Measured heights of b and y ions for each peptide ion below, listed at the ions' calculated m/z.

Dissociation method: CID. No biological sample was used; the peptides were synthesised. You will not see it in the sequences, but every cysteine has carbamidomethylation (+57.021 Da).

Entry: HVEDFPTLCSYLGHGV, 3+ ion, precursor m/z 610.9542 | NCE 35
- 175.1077; 0.01 (y2)
- 185.0977; 0.01 (y4²⁺)
- 237.1346; 0.01 (b2)
- 241.1057; 0.01 (b4²⁺)
- 241.6397; 0.01 (y5²⁺)
- 312.1666; 0.02 (y3)
- 323.1714; 0.01 (y6²⁺)
- 363.1663; 0.01 (b6²⁺)
- 366.1772; 0.01 (b3)
- 366.6874; 0.01 (y7²⁺)
- 369.1881; 0.28 (y4)
- 413.6901; 0.04 (b7²⁺)
- 446.7027; 0.07 (y8²⁺)
- 470.2322; 0.05 (b8²⁺)
- 481.2041; 0.06 (b4)
- 482.2722; 0.19 (y5)
- 503.2448; 0.06 (y9²⁺)
- 550.2475; 0.13 (b9²⁺)
- 553.7686; 0.01 (y10²⁺)
- 593.7635; 0.16 (b10²⁺)
- 602.2950; 0.08 (y11²⁺)
- 628.2725; 0.11 (b5)
- 645.3355; 0.10 (y6)
- 675.2952; 0.14 (b11²⁺)
- 675.8292; 0.14 (y12²⁺)
- 725.3253; 0.01 (b6)
- 731.8372; 1.00 (b12²⁺)
- 732.3675; 1.00 (y7)
- 733.3427; 0.08 (y13²⁺)
- 760.3480; 0.07 (b13²⁺)
- 797.8640; 0.01 (y14²⁺)
- 826.3730; 0.08 (b7)
- 828.8774; 0.19 (b14²⁺)
- 847.3981; 0.01 (y15²⁺)
- 857.3881; 0.08 (b15²⁺)
- 892.3982; 0.23 (y8)
- 939.4570; 0.07 (b8)
- 1005.4822; 0.03 (y9)
- 1099.4877; 0.01 (b9)
- 1106.5299; 0.01 (y10)
- 1186.5198; 0.01 (b10)
- 1203.5826; 0.01 (y11)
- 1349.5830; 0.01 (b11)
- 1350.6511; 0.01 (y12)

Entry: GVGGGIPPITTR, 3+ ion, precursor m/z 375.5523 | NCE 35
- 157.0972; 0.46 (b2)
- 175.1190; 0.34 (y1)
- 189.1108; 0.01 (y3²⁺)
- 214.1186; 0.03 (b3)
- 271.1401; 0.04 (b4)
- 276.1666; 0.02 (y2)
- 294.1792; 0.04 (y5²⁺)
- 328.1616; 0.03 (b5)
- 342.7056; 0.83 (y6²⁺)
- 377.2143; 0.01 (y3)
- 399.2476; 0.01 (y7²⁺)
- 427.7584; 0.03 (y8²⁺)
- 441.2456; 0.43 (b6)
- 456.2691; 0.06 (y9²⁺)
- 484.7798; 1.00 (y10²⁺)
- 490.2984; 0.12 (y4)
- 534.3140; 0.02 (y11²⁺)
- 538.2984; 0.07 (b7)
- 587.3511; 0.23 (y5)
- 635.3511; 0.05 (b8)
- 684.4039; 0.52 (y6)
- 748.4352; 0.01 (b9)

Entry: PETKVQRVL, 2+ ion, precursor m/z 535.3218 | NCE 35
- 227.1026; 0.31 (b2)
- 231.1703; 0.04 (y2)
- 258.1686; 0.01 (y4²⁺)
- 278.1605; 0.01 (b5²⁺)
- 328.1503; 0.20 (b3)
- 342.1898; 0.01 (b6²⁺)
- 371.7503; 0.06 (y6²⁺)
- 387.2714; 0.15 (y3)
- 420.2403; 0.26 (b7²⁺)
- 422.2742; 0.98 (y7²⁺)
- 456.2453; 0.44 (b4)
- 469.7745; 1.00 (b8²⁺)
- 486.7955; 0.16 (y8²⁺)
- 515.3300; 0.44 (y4)
- 555.3137; 0.11 (b5)
- 614.3984; 0.79 (y5)
- 683.3723; 0.05 (b6)
- 742.4934; 0.24 (y6)
- 839.4734; 0.02 (b7)
- 843.5411; 0.68 (y7)
- 938.5418; 0.01 (b8)
- 972.5837; 0.04 (y8)

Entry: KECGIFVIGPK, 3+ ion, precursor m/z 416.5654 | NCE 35
- 122.5864; 0.01 (y2²⁺)
- 129.5760; 0.10 (b2²⁺)
- 147.1128; 0.05 (y1)
- 151.0972; 0.01 (y3²⁺)
- 207.6392; 0.05 (y4²⁺)
- 209.5914; 0.01 (b3²⁺)
- 238.1021; 0.02 (b4²⁺)
- 244.1656; 0.16 (y2)
- 257.1734; 0.15 (y5²⁺)
- 258.1448; 0.02 (b2)
- 294.6441; 0.42 (b5²⁺)
- 301.1870; 0.75 (y3)
- 330.7076; 0.73 (y6²⁺)
- 368.1783; 0.35 (b6²⁺)
- 387.2496; 0.03 (y7²⁺)
- 414.2711; 0.01 (y4)
- 474.2546; 1.00 (b8²⁺)
- 475.1969; 0.55 (b4)
- 502.7653; 0.07 (b9²⁺)
- 513.3395; 0.43 (y5)
- 551.2917; 0.04 (b10²⁺)
- 560.2970; 0.05 (y10²⁺)
- 588.2810; 0.60 (b5)
- 660.4079; 0.94 (y6)
- 735.3494; 0.17 (b6)
- 773.4920; 0.01 (y7)
- 830.5134; 0.01 (y8)
- 834.4178; 0.14 (b7)
- 1004.5234; 0.01 (b9)

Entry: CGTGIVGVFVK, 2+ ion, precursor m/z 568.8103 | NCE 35
- 218.0594; 0.14 (b2)
- 246.1812; 0.05 (y2)
- 275.1734; 0.01 (y5²⁺)
- 319.1071; 0.25 (b3)
- 376.1285; 0.06 (b4)
- 381.2496; 0.01 (y7²⁺)
- 393.2496; 0.50 (y3)
- 409.7604; 0.01 (y8²⁺)
- 460.2842; 0.02 (y9²⁺)
- 488.7949; 0.01 (y10²⁺)
- 489.2126; 0.23 (b5)
- 492.3181; 0.06 (y4)
- 549.3395; 0.72 (y5)
- 588.2810; 0.13 (b6)
- 645.3025; 0.02 (b7)
- 648.4079; 1.00 (y6)
- 744.3709; 0.15 (b8)
- 761.4920; 0.18 (y7)
- 818.5134; 0.63 (y8)
- 891.4393; 0.06 (b9)
- 919.5612; 0.25 (y9)
- 976.5826; 0.04 (y10)
- 990.5077; 0.09 (b10)

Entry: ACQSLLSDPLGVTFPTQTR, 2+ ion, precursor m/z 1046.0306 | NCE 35
- 360.1336; 0.02 (b3)
- 404.2252; 0.02 (y3)
- 447.1656; 0.01 (b4)
- 505.2729; 0.01 (y4)
- 560.2497; 0.07 (b5)
- 560.3115; 0.07 (y10²⁺)
- 602.3256; 0.96 (y5)
- 608.8379; 0.01 (y11²⁺)
- 666.3513; 0.01 (y12²⁺)
- 673.3338; 0.15 (b6)
- 749.3940; 0.41 (y6)
- 760.3658; 0.07 (b7)
- 766.4094; 0.01 (y14²⁺)
- 822.9514; 0.02 (y15²⁺)
- 850.4418; 0.78 (y7)
- 866.4674; 0.01 (y16²⁺)
- 875.3928; 0.23 (b8)
- 930.4967; 0.06 (y17²⁺)
- 949.5101; 0.10 (y8)
- 972.4455; 0.01 (b9)
- 1006.5316; 0.39 (y9)
- 1010.5120; 0.01 (y18²⁺)
- 1085.5295; 0.19 (b10)
- 1119.6157; 0.03 (y10)
- 1142.5510; 0.08 (b11)
- 1216.6685; 1.00 (y11)
- 1241.6195; 0.57 (b12)
- 1331.6954; 0.37 (y12)
- 1342.6671; 0.24 (b13)
- 1418.7274; 0.63 (y13)
- 1489.7356; 0.51 (b14)
- 1531.8115; 0.29 (y14)
- 1586.7883; 0.01 (b15)
- 1644.8955; 0.03 (y15)
- 1687.8359; 0.01 (b16)
- 1731.9276; 0.03 (y16)
- 1815.8945; 0.04 (b17)
- 1859.9862; 0.01 (y17)
- 1916.9423; 0.03 (b18)

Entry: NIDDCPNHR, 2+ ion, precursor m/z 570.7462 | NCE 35
- 175.1190; 0.03 (y1)
- 228.1343; 0.24 (b2)
- 312.1779; 0.05 (y2)
- 342.1557; 0.07 (y5²⁺)
- 343.1612; 0.09 (b3)
- 399.6692; 0.09 (y6²⁺)
- 426.2208; 0.02 (y3)
- 457.1827; 0.52 (y7²⁺)
- 458.1881; 0.18 (b4)
- 513.7247; 0.17 (y8²⁺)
- 523.2736; 0.47 (y4)
- 618.2188; 0.07 (b5)
- 683.3042; 0.45 (y5)
- 715.2715; 0.01 (b6)
- 798.3312; 0.35 (y6)
- 829.3145; 0.01 (b7)
- 913.3581; 1.00 (y7)
- 966.3734; 0.10 (b8)

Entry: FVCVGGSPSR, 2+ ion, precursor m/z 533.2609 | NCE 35
- 175.1190; 0.01 (y1)
- 247.1441; 0.16 (b2)
- 252.1323; 0.01 (y5²⁺)
- 262.1510; 0.01 (y2)
- 280.6430; 0.01 (y6²⁺)
- 330.1772; 0.01 (y7²⁺)
- 359.2037; 0.15 (y3)
- 407.1747; 0.44 (b3)
- 410.1925; 0.72 (y8²⁺)
- 446.2358; 0.08 (y4)
- 459.7267; 0.04 (y9²⁺)
- 503.2572; 0.26 (y5)
- 506.2432; 0.30 (b4)
- 560.2787; 1.00 (y6)
- 563.2646; 0.13 (b5)
- 620.2861; 0.05 (b6)
- 659.3471; 0.46 (y7)
- 707.3181; 0.08 (b7)
- 804.3709; 0.01 (b8)
- 819.3777; 0.66 (y8)
- 891.4029; 0.01 (b9)
- 918.4462; 0.02 (y9)

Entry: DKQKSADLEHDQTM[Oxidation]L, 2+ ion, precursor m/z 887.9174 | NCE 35
- 279.1373; 0.06 (y2)
- 372.1878; 0.08 (b3)
- 380.1850; 0.09 (y3)
- 445.1896; 0.03 (y7²⁺)
- 500.2827; 0.14 (b4)
- 501.7317; 0.02 (y8²⁺)
- 508.2436; 0.11 (y4)
- 508.2564; 0.11 (b9²⁺)
- 559.2451; 0.04 (y9²⁺)
- 587.3148; 0.07 (b5)
- 594.7637; 0.02 (y10²⁺)
- 623.2705; 0.07 (y5)
- 634.2993; 0.07 (b11²⁺)
- 658.3519; 0.22 (b6)
- 698.3286; 0.28 (b12²⁺)
- 702.3272; 0.09 (y12²⁺)
- 748.8524; 0.42 (b13²⁺)
- 760.3294; 0.47 (y6)
- 766.3565; 0.13 (y13²⁺)
- 773.3788; 0.59 (b7)
- 822.3701; 0.87 (b14²⁺)
- 830.4040; 1.00 (y14²⁺)
- 1002.4561; 0.72 (y8)
- 1015.5055; 0.41 (b9)
- 1117.4830; 0.25 (y9)
- 1152.5643; 0.29 (b10)
- 1188.5201; 0.16 (y10)
- 1267.5913; 0.55 (b11)
- 1275.5521; 0.30 (y11)
- 1395.6499; 0.17 (b12)
- 1403.6471; 0.11 (y12)
- 1496.6976; 0.04 (b13)
- 1531.7057; 0.02 (y13)

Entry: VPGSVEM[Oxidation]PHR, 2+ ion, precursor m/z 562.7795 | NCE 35
- 175.1190; 0.03 (y1)
- 197.1284; 0.01 (b2)
- 254.1499; 0.01 (b3)
- 312.1779; 0.01 (y2)
- 341.1819; 0.03 (b4)
- 343.1580; 0.01 (y5²⁺)
- 392.6922; 0.01 (y6²⁺)
- 409.2306; 0.10 (y3)
- 436.2082; 0.01 (y7²⁺)
- 440.2504; 0.03 (b5)
- 464.7189; 0.08 (y8²⁺)
- 475.7237; 0.01 (b9²⁺)
- 513.2453; 1.00 (y9²⁺)
- 556.2661; 0.06 (y4)
- 569.2930; 0.01 (b6)
- 685.3086; 0.11 (y5)
- 716.3284; 0.04 (b7)
- 784.3770; 0.05 (y6)
- 813.3811; 0.01 (b8)
- 871.4091; 0.02 (y7)
- 928.4305; 0.13 (y8)
- 950.4400; 0.05 (b9)
- 1025.4833; 0.02 (y9)

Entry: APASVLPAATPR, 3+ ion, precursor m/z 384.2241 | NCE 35
- 169.0972; 0.10 (b2)
- 175.1190; 0.01 (y1)
- 187.1133; 0.01 (y3²⁺)
- 222.6319; 0.01 (y4²⁺)
- 240.1343; 0.04 (b3)
- 258.1505; 0.02 (y5²⁺)
- 272.1717; 0.03 (y2)
- 306.6768; 0.67 (y6²⁺)
- 327.1663; 0.03 (b4)
- 363.2189; 0.04 (y7²⁺)
- 373.2194; 0.09 (y3)
- 412.7531; 0.01 (y8²⁺)
- 426.2347; 0.80 (b5)
- 444.2565; 0.10 (y4)
- 456.2691; 0.01 (y9²⁺)
- 491.7876; 0.01 (y10²⁺)
- 515.2936; 0.05 (y5)
- 539.3188; 1.00 (b6)
- 540.3140; 0.36 (y11²⁺)
- 612.3464; 0.07 (y6)
- 636.3715; 0.02 (b7)
- 707.4086; 0.07 (b8)
- 725.4304; 0.01 (y7)
- 778.4457; 0.01 (b9)
- 879.4935; 0.01 (b10)

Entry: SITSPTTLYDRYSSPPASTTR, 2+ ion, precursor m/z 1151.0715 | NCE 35
- 377.2143; 0.03 (y3)
- 389.2031; 0.02 (b4)
- 464.2463; 0.08 (y4)
- 486.2558; 0.01 (b5)
- 535.2834; 0.04 (y5)
- 587.3035; 0.03 (b6)
- 611.8124; 1.00 (y11²⁺)
- 618.3170; 0.01 (b11²⁺)
- 632.3362; 0.13 (y6)
- 669.3259; 0.14 (y12²⁺)
- 688.3512; 0.04 (b7)
- 729.3890; 0.74 (y7)
- 743.3646; 0.01 (b13²⁺)
- 750.8575; 0.04 (y13²⁺)
- 801.4352; 0.03 (b8)
- 807.3995; 0.05 (y14²⁺)
- 816.4210; 0.28 (y8)
- 835.4070; 0.01 (b15²⁺)
- 857.9234; 0.07 (y15²⁺)
- 903.4531; 0.37 (y9)
- 908.4472; 0.03 (y16²⁺)
- 919.4520; 0.02 (b17²⁺)
- 956.9736; 0.36 (y17²⁺)
- 962.9680; 0.01 (b18²⁺)
- 964.4986; 0.04 (b9)
- 1000.4896; 0.13 (y18²⁺)
- 1013.4918; 0.01 (b19²⁺)
- 1051.0134; 0.09 (y19²⁺)
- 1064.0156; 0.04 (b20²⁺)
- 1066.5164; 0.57 (y10)
- 1079.5255; 0.16 (b10)
- 1107.5555; 0.14 (y20²⁺)
- 1222.6174; 0.86 (y11)
- 1235.6266; 0.17 (b11)
- 1337.6444; 0.04 (y12)
- 1398.6899; 0.09 (b12)
- 1485.7220; 0.16 (b13)
- 1500.7078; 0.02 (y13)
- 1572.7540; 0.50 (b14)
- 1613.7919; 0.01 (y14)
- 1669.8068; 0.03 (b15)
- 1815.8872; 0.01 (y16)
- 1837.8967; 0.06 (b17)
- 1912.9399; 0.01 (y17)

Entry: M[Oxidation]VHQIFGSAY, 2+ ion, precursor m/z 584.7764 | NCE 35
- 182.0812; 0.24 (y1)
- 247.1111; 0.02 (b2)
- 253.1183; 0.19 (y2)
- 340.1503; 0.04 (y3)
- 384.1700; 0.01 (b3)
- 397.1718; 0.13 (y4)
- 415.2049; 0.03 (b7²⁺)
- 458.7209; 0.13 (b8²⁺)
- 494.2395; 1.00 (b9²⁺)
- 511.2587; 0.01 (y9²⁺)
- 512.2286; 0.02 (b4)
- 544.2402; 0.26 (y5)
- 625.3126; 0.27 (b5)
- 657.3243; 0.02 (y6)
- 772.3810; 0.28 (b6)
- 785.3828; 0.02 (y7)
- 829.4025; 0.09 (b7)
- 916.4346; 0.33 (b8)
- 922.4418; 0.02 (y8)
- 987.4717; 0.55 (b9)
- 1021.5101; 0.01 (y9)

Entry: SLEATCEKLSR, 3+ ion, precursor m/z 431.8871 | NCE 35
- 175.1190; 0.03 (y1)
- 188.1212; 0.01 (y3²⁺)
- 201.1234; 1.00 (b2)
- 252.1686; 0.01 (y4²⁺)
- 262.1510; 0.03 (y2)
- 316.6899; 0.01 (y5²⁺)
- 330.1660; 0.18 (b3)
- 375.2350; 0.04 (y3)
- 396.7053; 0.13 (y6²⁺)
- 401.2031; 0.11 (b4)
- 447.2291; 0.26 (y7²⁺)
- 460.2131; 0.02 (b8²⁺)
- 502.2508; 0.03 (b5)
- 503.3300; 0.03 (y4)
- 516.7551; 0.03 (b9²⁺)
- 560.2712; 0.02 (b10²⁺)
- 603.8110; 0.09 (y10²⁺)
- 632.3726; 0.01 (y5)
- 662.2814; 0.01 (b6)
- 791.3240; 0.01 (b7)
- 792.4033; 0.01 (y6)
- 893.4509; 0.01 (y7)
- 919.4189; 0.01 (b8)
- 964.4880; 0.01 (y8)